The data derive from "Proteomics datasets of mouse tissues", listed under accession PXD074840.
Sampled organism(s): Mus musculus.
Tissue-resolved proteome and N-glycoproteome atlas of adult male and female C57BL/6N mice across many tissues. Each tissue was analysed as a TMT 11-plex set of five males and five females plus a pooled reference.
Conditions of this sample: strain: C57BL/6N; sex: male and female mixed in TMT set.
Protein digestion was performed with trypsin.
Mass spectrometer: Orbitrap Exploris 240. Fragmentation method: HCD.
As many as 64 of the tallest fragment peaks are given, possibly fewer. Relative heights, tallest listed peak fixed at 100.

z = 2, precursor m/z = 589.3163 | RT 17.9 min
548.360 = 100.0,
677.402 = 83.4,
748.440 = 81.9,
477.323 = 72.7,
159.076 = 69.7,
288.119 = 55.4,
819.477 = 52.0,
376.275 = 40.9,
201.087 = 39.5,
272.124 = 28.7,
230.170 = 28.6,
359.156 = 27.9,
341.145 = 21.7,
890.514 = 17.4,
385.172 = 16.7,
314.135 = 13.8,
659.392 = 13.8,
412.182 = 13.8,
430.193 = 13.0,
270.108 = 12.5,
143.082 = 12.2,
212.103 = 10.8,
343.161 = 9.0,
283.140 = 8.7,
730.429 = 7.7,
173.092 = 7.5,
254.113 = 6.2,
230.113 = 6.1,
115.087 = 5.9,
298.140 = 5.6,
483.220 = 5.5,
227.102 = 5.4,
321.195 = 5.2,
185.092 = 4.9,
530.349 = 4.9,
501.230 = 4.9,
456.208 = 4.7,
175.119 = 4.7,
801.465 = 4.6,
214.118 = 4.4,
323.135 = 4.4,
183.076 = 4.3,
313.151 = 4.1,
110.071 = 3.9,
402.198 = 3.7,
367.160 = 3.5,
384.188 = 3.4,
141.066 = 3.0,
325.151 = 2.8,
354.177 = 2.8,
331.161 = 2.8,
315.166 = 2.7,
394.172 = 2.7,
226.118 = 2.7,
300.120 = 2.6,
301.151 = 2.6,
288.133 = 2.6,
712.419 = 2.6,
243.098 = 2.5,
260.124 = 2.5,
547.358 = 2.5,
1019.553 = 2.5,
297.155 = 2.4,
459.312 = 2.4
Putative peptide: SAEAAAEATK[TMT6plex]
Chance of being right: 99%
PTMs: a TMT 6/10/11-plex tag on K10
Theoretical neutral mass: 1176.6189 Da
Precursor mass error: -0.7 ppm
Share of listed intensity explained: 86%
Bonds covered: 8 of 9
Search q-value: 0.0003
Organism: Mus musculus
Measured neutral mass: 1176.618 Da
Peak identities:
- 548.360: y_3+
- 677.402: y_4+
- 748.440: y_5+
- 477.323: y_2+
- 159.076: b_2+
- 288.119: b_3+
- 819.477: y_6+
- 376.275: y_1+
- 201.087: int. AE
- 272.124: int. AEA
- 230.170: cleaved tag
- 359.156: b_4+
- 341.145: b_4-H2O+
- 890.514: y_7+
- 659.392: y_4-H2O+
- 412.182: b_5-H2O+
- 430.193: b_5+
- 270.108: b_3-H2O+
- 143.082: int. AA
- 343.161: int. AEAA
- 730.429: y_5-H2O+
- 173.092: int. AT
- 254.113: int. AEA-H2O
- 115.087: int. AA-CO
- 483.220: b_6-H2O+
- 530.349: y_3-H2O+
- 501.230: b_6+
- 801.465: y_6-H2O+
- 214.118: int. AAA
- 183.076: int. AE-H2O
- 402.198: a_5+
- 141.066: b_2-H2O+
- 331.161: a_4+
- 260.124: a_3+
- 1019.553: y_8+
- 459.312: y_2-H2O+